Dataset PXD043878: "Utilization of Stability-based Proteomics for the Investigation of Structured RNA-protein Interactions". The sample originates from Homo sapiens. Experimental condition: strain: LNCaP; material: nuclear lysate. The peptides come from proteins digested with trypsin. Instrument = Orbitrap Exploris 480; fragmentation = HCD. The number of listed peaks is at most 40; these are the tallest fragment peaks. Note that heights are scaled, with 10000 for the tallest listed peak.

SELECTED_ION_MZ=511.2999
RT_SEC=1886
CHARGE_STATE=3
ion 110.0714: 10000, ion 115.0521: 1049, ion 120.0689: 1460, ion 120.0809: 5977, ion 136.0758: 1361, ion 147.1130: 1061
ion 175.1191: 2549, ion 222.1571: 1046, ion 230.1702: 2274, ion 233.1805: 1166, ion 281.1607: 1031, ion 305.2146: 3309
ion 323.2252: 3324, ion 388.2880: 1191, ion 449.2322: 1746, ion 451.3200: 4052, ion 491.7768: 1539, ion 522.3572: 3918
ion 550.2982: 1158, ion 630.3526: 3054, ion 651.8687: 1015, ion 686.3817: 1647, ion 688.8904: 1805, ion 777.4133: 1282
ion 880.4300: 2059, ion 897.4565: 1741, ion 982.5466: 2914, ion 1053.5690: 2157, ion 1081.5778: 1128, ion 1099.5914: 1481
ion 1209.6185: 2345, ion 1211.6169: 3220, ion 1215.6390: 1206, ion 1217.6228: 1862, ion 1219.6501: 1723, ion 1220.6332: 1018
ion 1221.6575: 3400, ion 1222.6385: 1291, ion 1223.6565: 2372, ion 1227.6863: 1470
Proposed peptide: (+304.21)-RGEFCIAK(+304.21) 90%
Modifications: a TMTpro tag on the N-terminus and a TMTpro tag on K8
Molecular formula: C56[13C]14H116N14[15N]4O17S
Theoretical neutral mass: 1530.8838 Da
Precursor mass error: -3.8 ppm
Explained intensity: 33%
Cleavages seen: 3 of 7
Protein match: Staphylococcal nuclease domain-containing protein 1 (SND1, Q7KZF4)
Taxon: Homo sapiens
Measured neutral mass: 1530.878 Da
Residues whose order the peaks leave open: R1-C5
Ion assignments: imm. F = 120.0809, tag ion = 305.2146, b5++ = 449.2322, y1+ = 451.3200, y2+ = 522.3572, b3-NH3+ = 630.3526, b5-NH3+ = 880.4300, b5+ = 897.4565, y7-H2O+ = 1053.5690, b7+ = 1081.5778